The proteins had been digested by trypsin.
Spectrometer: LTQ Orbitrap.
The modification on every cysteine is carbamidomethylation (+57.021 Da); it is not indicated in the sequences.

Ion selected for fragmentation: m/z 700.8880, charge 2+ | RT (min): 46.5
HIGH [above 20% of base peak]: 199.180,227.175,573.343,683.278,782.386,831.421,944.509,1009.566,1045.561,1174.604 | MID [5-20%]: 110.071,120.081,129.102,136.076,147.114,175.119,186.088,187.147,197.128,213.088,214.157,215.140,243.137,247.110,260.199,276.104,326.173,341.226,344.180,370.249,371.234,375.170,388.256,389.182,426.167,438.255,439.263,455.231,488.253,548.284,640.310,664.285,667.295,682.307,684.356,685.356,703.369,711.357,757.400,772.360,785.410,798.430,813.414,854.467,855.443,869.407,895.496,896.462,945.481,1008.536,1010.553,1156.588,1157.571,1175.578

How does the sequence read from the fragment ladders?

Since the precursor at m/z 700.8880 has charge 2+, its neutral mass is 1399.761 Da.

The y ladder begins at 19.018 (water plus a proton) and is read from the C-terminus:
y1 147.114: +128.096 = K
y2 260.199: +113.085 = L/I
y3 388.256: +128.057 = Q
y5 573.343: +185.087 = a gap, perhaps A + N, or G + Q
y7 831.421: +258.078 = tentatively E + E
y8 944.509: +113.088 = L/I
y9 1045.561: +101.052 = T
y10 1174.604: +129.043 = E
Delta (MH+ - last y): 226.16 = tentatively L/I + L/I

These singly charged ions give only part of the sequence: [226.16]ETL[258.078][185.087]QLK. Any L could be I.

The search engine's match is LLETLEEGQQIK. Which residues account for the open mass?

LL accounts for the 226.16 gap (calc. 226.168).
EE accounts for the 258.078 gap (calc. 258.085).
GQ accounts for the 185.087 gap (calc. 185.080).
Total: 1399.756 Da calculated, 1399.761 Da from the precursor.

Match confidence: near certain
Assigned peaks: 129.102 = y1-H2O, 147.114 = y1, 186.088 = internal-GQ, 197.128 = internal-TL-H2O, 199.180 = a2, 215.140 = internal-TL, 227.175 = b2, 243.137 = internal-LE, 260.199 = y2, 370.249 = y3-H2O, 371.234 = y3-NH3, 388.256 = y3, 439.263 = b4-H2O, 573.343 = y5, 684.356 = y6-H2O, 685.356 = y6-NH3, 813.414 = y7-H2O, 831.421 = y7, 944.509 = y8, 1045.561 = y9, 1156.588 = y10-H2O, 1157.571 = y10-NH3, 1174.604 = y10